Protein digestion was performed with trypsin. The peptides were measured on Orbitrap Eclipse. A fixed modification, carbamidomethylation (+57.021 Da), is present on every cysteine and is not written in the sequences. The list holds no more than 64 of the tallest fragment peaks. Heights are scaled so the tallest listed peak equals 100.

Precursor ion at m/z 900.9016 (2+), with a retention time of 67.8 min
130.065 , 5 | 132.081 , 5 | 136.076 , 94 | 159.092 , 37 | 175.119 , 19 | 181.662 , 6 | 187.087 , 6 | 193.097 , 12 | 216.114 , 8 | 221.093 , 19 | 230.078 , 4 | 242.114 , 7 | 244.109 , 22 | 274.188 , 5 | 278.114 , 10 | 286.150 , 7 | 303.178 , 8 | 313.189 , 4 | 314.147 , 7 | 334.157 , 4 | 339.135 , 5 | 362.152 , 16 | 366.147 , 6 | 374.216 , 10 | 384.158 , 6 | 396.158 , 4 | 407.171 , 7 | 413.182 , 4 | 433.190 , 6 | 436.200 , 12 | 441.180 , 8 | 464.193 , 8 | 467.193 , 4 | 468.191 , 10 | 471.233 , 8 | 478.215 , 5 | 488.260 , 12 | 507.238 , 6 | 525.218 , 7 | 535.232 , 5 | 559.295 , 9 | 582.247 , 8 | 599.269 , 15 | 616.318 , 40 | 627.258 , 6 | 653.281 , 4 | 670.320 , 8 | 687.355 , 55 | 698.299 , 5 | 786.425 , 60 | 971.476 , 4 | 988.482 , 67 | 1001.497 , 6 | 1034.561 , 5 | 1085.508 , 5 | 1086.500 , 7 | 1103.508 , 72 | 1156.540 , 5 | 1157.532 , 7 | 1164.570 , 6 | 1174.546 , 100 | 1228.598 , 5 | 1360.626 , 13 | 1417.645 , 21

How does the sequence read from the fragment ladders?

The neutral mass calculated from the precursor m/z 900.9016 and charge 2+ is 1799.789 Da.

y ladder, starting at 19.018 for water plus a proton, read from the C-terminus:
y1 175.119: +156.101 = R
y2 303.178: +128.059 = Q
y3 374.216: +71.038 = A
y4 488.260: +114.044 = N
y5 559.295: +71.035 = A
y6 616.318: +57.023 = G
y7 687.355: +71.037 = A
y8 786.425: +99.070 = V
y10 988.482: +202.057 = possibly D + S
y11 1103.508: +115.026 = D
y12 1174.546: +71.038 = A
y13 1360.626: +186.080 = W
y14 1417.645: +57.019 = G
Whole peptide (MH+) minus the last y ion: 383.15 = a gap, left open

Stepping through the b ions from the N-terminus, beginning from a proton (1.007):
b2 221.093: +220.086 = possibly G + Y
b3 384.158: +163.065 = Y
b4 441.180: +57.022 = G
b5 627.258: +186.078 = W
b6 698.299: +71.041 = A

What the steps support is [220.086]YGWAD[202.057]VAGANAQR; they leave the rest open.

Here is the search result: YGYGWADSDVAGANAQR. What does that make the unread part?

220.086 Da is YG, whose residues add up to 220.085.
202.057 Da is SD, whose residues add up to 202.059.
Total: 1799.786 Da calculated, 1799.789 Da from the precursor.

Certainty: near certain, 99%
Peak annotations: 1174.546 (y12) | 136.076 (immonium Y) | 1103.508 (y11) | 988.482 (y10) | 786.425 (y8) | 687.355 (y7) | 616.318 (y6) | 159.092 (immonium W) | 244.109 (internal GW) | 1417.645 (y14) | 175.119 (y1) | 221.093 (b2) | 1360.626 (y13) | 193.097 (a2) | 488.260 (y4) | 278.114 (internal GYG) | 374.216 (y3) | 559.295 (y5) | 216.114 (internal GW-CO) | 471.233 (y4-NH3) | 441.180 (b4) | 303.178 (y2) | 464.193 (internal GYGW) | 286.150 (y2-NH3) | 407.171 (internal YGW) | 314.147 (internal NAQ) | 384.158 (b3) | 366.147 (b3-H2O) | 627.258 (b5) | 1156.540 (y12-H2O) | 698.299 (b6) | 1085.508 (y11-H2O) | 413.182 (a4)